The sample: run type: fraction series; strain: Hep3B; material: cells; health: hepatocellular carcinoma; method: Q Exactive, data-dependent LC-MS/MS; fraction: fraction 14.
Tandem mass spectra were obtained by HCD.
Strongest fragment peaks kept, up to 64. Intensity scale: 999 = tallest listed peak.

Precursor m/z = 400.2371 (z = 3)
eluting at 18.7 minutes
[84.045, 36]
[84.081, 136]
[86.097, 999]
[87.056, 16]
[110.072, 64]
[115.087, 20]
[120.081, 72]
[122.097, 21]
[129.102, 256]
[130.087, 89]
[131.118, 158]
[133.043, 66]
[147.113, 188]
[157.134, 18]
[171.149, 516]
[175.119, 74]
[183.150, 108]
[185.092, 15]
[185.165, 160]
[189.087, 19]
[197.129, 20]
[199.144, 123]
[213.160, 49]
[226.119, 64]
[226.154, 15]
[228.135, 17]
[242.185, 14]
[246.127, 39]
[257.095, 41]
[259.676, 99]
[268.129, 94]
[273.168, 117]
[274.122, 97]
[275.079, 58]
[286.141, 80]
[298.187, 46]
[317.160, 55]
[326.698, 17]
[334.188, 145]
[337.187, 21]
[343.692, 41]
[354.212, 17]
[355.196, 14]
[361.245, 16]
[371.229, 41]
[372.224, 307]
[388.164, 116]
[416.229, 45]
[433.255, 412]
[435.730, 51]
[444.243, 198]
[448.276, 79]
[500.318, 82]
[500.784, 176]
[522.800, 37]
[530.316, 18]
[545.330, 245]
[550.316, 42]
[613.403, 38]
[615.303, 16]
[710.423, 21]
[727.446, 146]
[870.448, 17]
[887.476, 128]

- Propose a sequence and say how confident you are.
  VVLC(+57.02)NLKPQK [99%]

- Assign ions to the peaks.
  * 84.045 = imm. Q-NH3
* 84.081 = imm. K-NH3
* 86.097 = imm. L/I
* 87.056 = imm. N
* 129.102 = y1-H2O
* 130.087 = y1-NH3
* 133.043 = imm. C(cam)
* 147.113 = y1
* 171.149 = a2
* 185.165 = VL-CO internal
* 199.144 = b2
* 213.160 = VL internal
* 226.119 = PQ internal
* 226.154 = KP internal
* 228.135 = NL internal
* 242.185 = LK internal
* 246.127 = LC(+57.02)-CO internal
* 274.122 = LC(+57.02) internal
* 275.079 = C(+57.02)N internal
* 354.212 = y3-H2O
* 355.196 = y3-NH3
* 372.224 = y3
* 388.164 = LC(+57.02)N internal
* 435.730 = y7-NH3 2+
* 444.243 = y7 2+
* 500.318 = y4
* 500.784 = y8 2+
* 550.316 = y9 2+
* 613.403 = y5
* 710.423 = y6-NH3
* 727.446 = y6
* 870.448 = y7-NH3
* 887.476 = y7

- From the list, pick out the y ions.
  y1, y3, y4, y5, y6, y7, y8 and y9.

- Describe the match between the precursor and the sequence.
  That is an error of -0.7 ppm, since the calculated m/z is 400.2374.

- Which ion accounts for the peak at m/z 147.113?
  That peak, m/z 147.113, is y1: the last residue (K), charge 1+.

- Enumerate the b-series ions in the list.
  b2.